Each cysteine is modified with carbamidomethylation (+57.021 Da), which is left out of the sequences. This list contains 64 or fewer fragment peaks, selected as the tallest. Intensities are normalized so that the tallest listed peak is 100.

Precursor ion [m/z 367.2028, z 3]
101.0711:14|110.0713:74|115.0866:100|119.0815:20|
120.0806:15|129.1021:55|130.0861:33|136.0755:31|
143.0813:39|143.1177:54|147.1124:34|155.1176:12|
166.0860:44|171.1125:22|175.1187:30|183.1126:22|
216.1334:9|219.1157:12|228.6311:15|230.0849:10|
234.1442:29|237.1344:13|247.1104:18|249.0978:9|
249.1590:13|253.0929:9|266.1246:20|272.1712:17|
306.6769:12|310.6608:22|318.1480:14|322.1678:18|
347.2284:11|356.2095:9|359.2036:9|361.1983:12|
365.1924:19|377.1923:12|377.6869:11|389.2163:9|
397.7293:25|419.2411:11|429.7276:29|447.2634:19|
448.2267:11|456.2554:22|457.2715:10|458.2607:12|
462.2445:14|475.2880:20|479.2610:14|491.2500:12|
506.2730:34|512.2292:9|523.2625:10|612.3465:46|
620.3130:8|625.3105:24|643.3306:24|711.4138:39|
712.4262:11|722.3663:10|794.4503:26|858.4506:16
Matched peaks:
m/z 147.1124: y1 +K
m/z 234.1442: y2 +S
m/z 347.2284: y3 +L
m/z 475.2880: y4 +Q
m/z 612.3465: y5 +H
m/z 306.6769: y5^2
m/z 711.4138: y6 +V
m/z 356.2095: y6^2
m/z 858.4506: y7 +M(+15.99)
m/z 429.7276: y7^2
m/z 479.2610: y8^2 +V
m/z 143.0813: b2 +AA
m/z 625.3105: b6
m/z 377.1923: b7^2 +Q
m/z 129.1021: y1-H2O
m/z 130.0861: y1-NH3
m/z 216.1334: y2-H2O
m/z 457.2715: y4-H2O
m/z 458.2607: y4-NH3
m/z 794.4503: y7-CH4SO
m/z 397.7293: y7-CH4SO^2
m/z 447.2634: y8-CH4SO^2
m/z 506.2730: y9-NH3^2
m/z 115.0866: a2
m/z 361.1983: precursor-H2O^3
m/z 143.1177: internal-AV-CO
m/z 171.1125: internal-AV
m/z 219.1157: internal-VM(+15.99)-CO
m/z 237.1344: internal-VH
m/z 247.1104: internal-VM(+15.99)
m/z 266.1246: internal-HQ
m/z 318.1480: internal-AVM(+15.99)
m/z 365.1924: internal-VHQ
m/z 512.2292: internal-M(+15.99)VHQ
m/z 101.0711: immonium Q
m/z 110.0713: immonium H
Hits:
- AAVM(+15.99)VHQLSK, probability 99%
Modifications: oxidation on M4; Molecular formula: C47H82N14O14S; Monoisotopic mass: 1098.5856 Da; Precursor error: +0.9 ppm; Intensity explained: 68%; Cleavages seen: 8 of 9; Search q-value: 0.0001; From protein: Catenin beta-1 (CTNNB1, P35222); Neutral mass: 1098.587 Da; Order not fixed by the main ion series: none

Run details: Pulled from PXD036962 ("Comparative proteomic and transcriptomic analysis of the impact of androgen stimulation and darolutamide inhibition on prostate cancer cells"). The sample is from Homo sapiens. Sample details: strain: VCaP; material: prostate cancer cell line. Digestion of the proteins employed trypsin. The instrument in this experiment was Q Exactive Plus; ions were fragmented by HCD.